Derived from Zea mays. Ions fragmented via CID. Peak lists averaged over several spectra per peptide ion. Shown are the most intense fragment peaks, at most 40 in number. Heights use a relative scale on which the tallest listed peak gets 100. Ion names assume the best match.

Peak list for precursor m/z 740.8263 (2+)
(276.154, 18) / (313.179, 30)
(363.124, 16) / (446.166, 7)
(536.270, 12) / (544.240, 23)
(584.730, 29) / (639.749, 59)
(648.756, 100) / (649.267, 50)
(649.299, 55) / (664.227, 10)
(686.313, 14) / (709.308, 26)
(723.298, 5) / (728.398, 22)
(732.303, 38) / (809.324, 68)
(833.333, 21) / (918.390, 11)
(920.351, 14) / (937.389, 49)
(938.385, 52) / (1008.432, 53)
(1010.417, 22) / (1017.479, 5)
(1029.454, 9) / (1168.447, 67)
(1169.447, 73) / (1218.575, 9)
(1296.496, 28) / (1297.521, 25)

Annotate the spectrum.
276.154 = y2, 313.179 = b3, 544.240 = b5, 584.730 = y9²⁺, 639.749 = y10-H2O²⁺, 648.756 = y10²⁺, 649.267 = y10²⁺+i, 649.299 = y5, 732.303 = parent-NH3²⁺, 809.324 = y6, 920.351 = y7-NH3, 937.389 = y7, 938.385 = y7+i, 1008.432 = y8, 1168.447 = y9, 1169.447 = y9+i, 1296.496 = y10, 1297.521 = y10+i

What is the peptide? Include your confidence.
AIQC(cam)AQC(cam)NC(cam)VTR
How sure: confident